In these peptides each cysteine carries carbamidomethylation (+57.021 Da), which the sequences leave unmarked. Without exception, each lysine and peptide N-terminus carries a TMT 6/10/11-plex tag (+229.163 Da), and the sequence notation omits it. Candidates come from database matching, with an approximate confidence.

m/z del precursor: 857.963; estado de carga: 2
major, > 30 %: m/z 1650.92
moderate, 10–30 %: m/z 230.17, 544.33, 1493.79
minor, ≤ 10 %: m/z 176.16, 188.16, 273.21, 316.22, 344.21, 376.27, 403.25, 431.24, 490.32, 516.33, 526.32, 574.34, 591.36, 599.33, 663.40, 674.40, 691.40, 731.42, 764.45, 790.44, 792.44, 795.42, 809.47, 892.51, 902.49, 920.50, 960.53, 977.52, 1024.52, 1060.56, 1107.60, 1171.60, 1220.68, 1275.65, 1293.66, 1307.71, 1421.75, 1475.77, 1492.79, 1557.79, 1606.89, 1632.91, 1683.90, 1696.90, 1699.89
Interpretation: NSLFTQGM(+15.99)TNK 0.99
Mods: oxidation on M8
Molecular formula: C68[13C]8H125N17[15N]2O23S
Share of listed intensity explained: 49%
From protein: Sodium/potassium-transporting ATPase subunit alpha (NEMVEDRAFT_v1g186331, A7S6M1)
Precursor neutral mass: 1713.911 Da
Peak labels:
376.27	y1
490.32	y2
591.36	y3
795.42	y5
1024.52	y7
1171.60	y8
344.21	b1
431.24	b2
544.33	b3
691.40	b4
792.44	b5
920.50	b6
977.52	b7
574.34	y3-NH3
674.40	y4-CH4SO
731.42	y5-CH4SO
960.53	y7-CH4SO
1107.60	y8-CH4SO
1220.68	y9-CH4SO
1307.71	y10-CH4SO
526.32	b3-H2O
902.49	b6-H2O
1060.56	b8-CH4SO
1275.65	b10-CH4SO
316.22	a1
403.25	a2
516.33	a3
663.40	a4
764.45	a5
892.51	a6
230.17	intact tag

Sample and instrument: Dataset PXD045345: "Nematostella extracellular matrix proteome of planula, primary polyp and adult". The material is from Nematostella vectensis. The sample: material: decellularized mesoglea (extracellular matrix). Digestion was done with trypsin. Instrument for these spectra: Q Exactive.